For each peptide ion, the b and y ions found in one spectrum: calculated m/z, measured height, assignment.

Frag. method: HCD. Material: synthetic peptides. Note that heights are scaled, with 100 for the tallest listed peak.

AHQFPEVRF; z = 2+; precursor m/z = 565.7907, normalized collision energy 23
209.103	93	b2
322.187	3	y2
337.162	45	b3
421.256	17	y3
461.743	2	y7++
483.251	7	b8++
484.230	27	b4
530.272	28	y8++
550.298	1	y4
647.351	47	y5
710.326	10	b6
794.420	53	y6
809.394	3	b7
922.478	100	y7

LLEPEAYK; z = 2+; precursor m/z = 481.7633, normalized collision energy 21
147.113	2	y1
227.175	59	b2
310.176	2	y2
356.218	16	b3
368.679	2	y6++
381.213	2	y3
425.221	3	y7++
607.309	60	y5
736.351	100	y6
849.435	20	y7

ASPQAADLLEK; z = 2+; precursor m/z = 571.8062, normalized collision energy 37
147.113	29	y1
159.076	13	b2
276.155	32	y2
384.188	3	b4
389.239	26	y3
455.225	3	b5
492.772	59	y9++
502.324	32	y4
617.350	16	y5
688.388	32	y6
759.425	100	y7
887.483	36	y8
984.536	15	y9

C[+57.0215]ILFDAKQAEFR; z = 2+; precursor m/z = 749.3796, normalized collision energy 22
175.119	15	y1
274.122	84	b2
322.187	65	y2
387.206	62	b3
451.230	7	y3
482.746	3	y8++
522.267	18	y4
534.274	15	b4
556.280	12	y9++
612.822	100	y10++
649.301	30	b5
650.326	38	y5
669.364	11	y11++
720.339	16	b6
778.421	24	y6
848.433	9	b7
849.458	47	y7
964.485	53	y8
976.492	8	b8
1047.529	3	b9
1111.553	60	y9
1176.572	31	b10
1224.637	49	y10
1323.640	5	b11

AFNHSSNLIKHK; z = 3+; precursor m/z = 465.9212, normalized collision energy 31
147.113	62	y1
219.113	48	b2
263.179	7	y4++
284.172	100	y2
319.721	9	y5++
333.156	5	b3
376.742	5	y6++
379.664	7	b7++
412.267	51	y3
420.259	3	y7++
463.775	25	y8++
470.215	13	b4
525.351	58	y4
532.304	47	y9++
557.247	9	b5
589.325	76	y10++
625.325	13	b11++
638.435	13	y5
644.279	10	b6
662.860	26	y11++
752.478	8	y6
758.322	59	b7
871.406	31	b8
926.542	19	y8
984.490	10	b9
1112.585	6	b10

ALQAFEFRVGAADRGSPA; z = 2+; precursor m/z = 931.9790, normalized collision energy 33
185.128	17	b2
187.108	70	y2
274.140	7	y3
313.187	48	b3
384.224	31	b4
487.262	94	y5
528.781	5	y11++
531.293	6	b5
602.315	77	y12++
660.335	7	b6
666.836	5	y13++
673.326	8	y7
740.371	6	y14++
744.363	7	y8
766.902	43	b14++
775.889	11	y15++
795.413	12	b15++
801.385	36	y9
807.404	3	b7
838.929	25	b16++
839.918	9	y16++
887.455	9	b17++
896.460	100	y17++
900.453	33	y10
963.505	15	b8
1119.595	3	b10
1190.632	4	b11
1203.623	3	y12
1261.669	4	b12
1332.666	2	y13
1376.696	46	b13

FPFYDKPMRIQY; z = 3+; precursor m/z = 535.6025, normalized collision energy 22
182.081	5	y1
245.128	17	b2
392.197	3	b3
404.213	14	y6++
468.260	3	y7++
525.774	5	y8++
607.305	22	y9++
648.334	2	b10++
670.287	5	b5
680.840	100	y10++
712.363	9	b11++
729.366	75	y11++
798.382	5	b6
807.418	11	y6